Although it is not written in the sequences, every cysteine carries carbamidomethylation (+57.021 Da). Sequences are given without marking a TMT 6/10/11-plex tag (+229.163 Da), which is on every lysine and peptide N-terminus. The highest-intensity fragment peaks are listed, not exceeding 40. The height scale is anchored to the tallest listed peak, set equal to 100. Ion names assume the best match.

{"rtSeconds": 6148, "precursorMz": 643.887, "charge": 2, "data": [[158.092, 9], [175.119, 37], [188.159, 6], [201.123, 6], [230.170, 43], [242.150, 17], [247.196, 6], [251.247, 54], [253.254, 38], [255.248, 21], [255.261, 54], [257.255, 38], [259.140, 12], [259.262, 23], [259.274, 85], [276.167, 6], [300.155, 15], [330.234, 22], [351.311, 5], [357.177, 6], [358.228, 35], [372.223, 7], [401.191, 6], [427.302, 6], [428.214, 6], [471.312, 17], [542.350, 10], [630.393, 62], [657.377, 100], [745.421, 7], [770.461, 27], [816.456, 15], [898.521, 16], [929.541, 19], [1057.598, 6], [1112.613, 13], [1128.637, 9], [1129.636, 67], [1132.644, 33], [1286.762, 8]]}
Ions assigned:
y1	175.12
y2	276.17
y5	630.39
y6	745.42
y7	816.46
y8	929.54
b1	358.23
b2	471.31
b3	542.35
b4	657.38
b5	770.46
b6	898.52
y1-NH3	158.09
y2-NH3	259.14
y3-NH3	372.22
a1	330.23
parent	1286.76
internal IQ	242.15
internal IAD	300.16
internal DIQ	357.18
internal ADIQ	428.21
intact tag	230.17
Leading candidate: QIADIQLTR, probability 99%
Modifications: only the fixed ones
Molecular formula: C53[13C]4H100N15[15N]O17
Calculated monoisotopic mass: 1285.7557 Da
Share of listed intensity explained: 51%
Bonds covered: 8 of 8
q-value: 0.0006
Neutral mass: 1285.759 Da

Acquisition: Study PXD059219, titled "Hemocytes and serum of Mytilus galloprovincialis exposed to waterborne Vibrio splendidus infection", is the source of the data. Sample from Mytilus galloprovincialis. Sample details: run type: fraction series; material: hemocytes; tmt mix: 5 control and 5 Vibrio splendidus infected pools; fraction: high pH fraction 5. Proteins were digested with trypsin. Tandem mass spectra were obtained on LTQ Orbitrap Elite.